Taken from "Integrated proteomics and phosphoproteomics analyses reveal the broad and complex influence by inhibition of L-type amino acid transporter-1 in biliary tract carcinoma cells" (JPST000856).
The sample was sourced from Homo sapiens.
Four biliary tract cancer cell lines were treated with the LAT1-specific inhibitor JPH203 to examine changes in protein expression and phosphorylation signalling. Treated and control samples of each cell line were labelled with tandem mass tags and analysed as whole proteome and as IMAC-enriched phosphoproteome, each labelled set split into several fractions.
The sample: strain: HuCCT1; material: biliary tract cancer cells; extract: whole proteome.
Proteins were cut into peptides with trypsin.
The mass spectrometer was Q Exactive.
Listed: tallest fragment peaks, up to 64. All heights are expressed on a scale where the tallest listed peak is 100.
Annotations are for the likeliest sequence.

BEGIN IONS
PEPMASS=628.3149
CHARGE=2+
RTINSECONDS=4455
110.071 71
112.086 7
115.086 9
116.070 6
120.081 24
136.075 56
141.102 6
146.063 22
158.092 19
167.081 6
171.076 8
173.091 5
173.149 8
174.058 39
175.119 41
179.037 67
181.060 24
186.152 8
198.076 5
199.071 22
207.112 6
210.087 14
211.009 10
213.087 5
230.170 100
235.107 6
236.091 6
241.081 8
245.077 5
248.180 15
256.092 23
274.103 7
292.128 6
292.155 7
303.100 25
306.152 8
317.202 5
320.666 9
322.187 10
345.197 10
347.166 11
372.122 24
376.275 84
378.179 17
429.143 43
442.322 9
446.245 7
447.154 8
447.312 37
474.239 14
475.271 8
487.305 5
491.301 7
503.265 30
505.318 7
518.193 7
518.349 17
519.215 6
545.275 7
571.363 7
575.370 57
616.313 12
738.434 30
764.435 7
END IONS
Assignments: 136.075 = immonium Y | 146.063 = a1+ | 174.058 = b1+ | 230.170 = whole tag | 256.092 = internal-ESG-H2O | 274.103 = internal-ESG | 292.128 = internal-GAY | 303.100 = b2+ | 372.122 = b3-H2O+ | 376.275 = y1+ | 429.143 = b4-H2O+ | 447.154 = b4+ | 447.312 = y2+ | 518.193 = b5+ | 518.349 = y3+ | 575.370 = y4+ | 738.434 = y5+
Best candidate: (+42.01)-MESGAYGAAK(+229.16) [0.99]
Formula: C51[13C]4H87N12[15N]O18S
Bond coverage: 8 of 9
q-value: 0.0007
Protein: Synaptogyrin-2 (SYNGR2, O43760)
Residues: 1-10
Taxon: Homo sapiens
Neutral mass: 1254.615 Da